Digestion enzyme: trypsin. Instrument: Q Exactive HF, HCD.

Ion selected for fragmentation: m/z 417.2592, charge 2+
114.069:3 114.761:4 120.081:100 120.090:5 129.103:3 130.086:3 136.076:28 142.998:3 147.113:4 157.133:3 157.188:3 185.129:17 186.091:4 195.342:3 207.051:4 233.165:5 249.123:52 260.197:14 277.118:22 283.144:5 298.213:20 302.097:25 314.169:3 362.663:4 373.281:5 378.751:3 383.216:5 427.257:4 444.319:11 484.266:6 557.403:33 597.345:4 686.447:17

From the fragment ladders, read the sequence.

Neutral mass 832.504 Da (precursor m/z 417.2592, 2+).

y series, read from the C-terminus, starting from water plus a proton (19.018):
y1 147.113: +128.095 = K
y2 260.197: +113.084 = L/I
y3 373.281: +113.084 = L/I
y4 444.319: +71.038 = A
y5 557.403: +113.084 = L/I
y6 686.447: +129.044 = E
Whole peptide (MH+) minus the last y ion: 147.06 = F

Match = FEIALIK, mass (calc.) = 832.506 Da. Caveat: nothing in these steps tells L from I.

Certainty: secure
Peak assignments:
120.081  immonium F
129.103  y1-H2O
130.086  y1-NH3
147.113  y1
157.133  internal IA-CO
185.129  internal IA
249.123  a2
260.197  y2
277.118  b2
298.213  internal IAL
314.169  internal EIA
373.281  y3
427.257  internal EIAL
444.319  y4
557.403  y5
686.447  y6